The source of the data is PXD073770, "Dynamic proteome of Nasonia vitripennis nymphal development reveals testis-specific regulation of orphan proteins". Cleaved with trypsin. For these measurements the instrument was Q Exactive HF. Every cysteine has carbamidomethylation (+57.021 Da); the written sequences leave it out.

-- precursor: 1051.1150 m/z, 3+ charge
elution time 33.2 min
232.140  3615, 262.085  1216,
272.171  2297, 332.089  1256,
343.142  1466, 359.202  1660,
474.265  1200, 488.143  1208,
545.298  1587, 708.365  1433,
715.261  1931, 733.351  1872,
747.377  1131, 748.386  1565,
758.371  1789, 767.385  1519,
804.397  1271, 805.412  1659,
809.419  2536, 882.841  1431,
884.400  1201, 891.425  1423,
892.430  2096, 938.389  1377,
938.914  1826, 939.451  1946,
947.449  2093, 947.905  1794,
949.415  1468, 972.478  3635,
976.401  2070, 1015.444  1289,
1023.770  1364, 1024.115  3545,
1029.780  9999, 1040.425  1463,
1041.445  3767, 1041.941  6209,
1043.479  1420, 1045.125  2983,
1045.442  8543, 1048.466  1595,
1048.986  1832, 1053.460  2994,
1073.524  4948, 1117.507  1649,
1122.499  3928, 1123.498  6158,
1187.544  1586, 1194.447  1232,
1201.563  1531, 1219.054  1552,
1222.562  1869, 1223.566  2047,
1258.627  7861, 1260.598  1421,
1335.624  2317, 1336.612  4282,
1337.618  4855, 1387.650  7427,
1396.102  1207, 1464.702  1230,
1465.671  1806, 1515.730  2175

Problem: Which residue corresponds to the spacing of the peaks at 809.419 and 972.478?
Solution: The distance between the peaks is 163.059, which fits the residue mass of tyrosine (Y), 163.063.

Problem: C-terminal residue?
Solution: Residue: arginine (R).

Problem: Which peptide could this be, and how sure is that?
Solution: CTVGCHGM[Oxidation]HSDQSYKEGQTYTYALEGR (near certain)

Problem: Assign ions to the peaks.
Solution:
- 1029.780: precursor-CH4SO+++
- 1045.442: precursor-NH3+++
- 1258.627: y11+
- 1387.650: y12+
- 1073.524: y9+
- 972.478: y8+
- 232.140: y2+
- 1045.125: precursor-H2O+++
- 809.419: y7+
- 1515.730: y13+
- 947.449: y16++
- 715.261: b6+
- 758.371: y13++
- 1048.466: y18++
- 545.298: y5+
- 1219.054: y21++
- 1201.563: y10+
- 343.142: b3-H2O+
- 708.365: y6+
- 882.841: b15++
- 262.085: b2+
- 1396.102: b24++
- 474.265: y4+

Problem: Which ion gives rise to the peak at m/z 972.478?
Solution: You are looking at y8+ at m/z 972.478, which corresponds to the last 8 residues (YTYALEGR), charge 1+.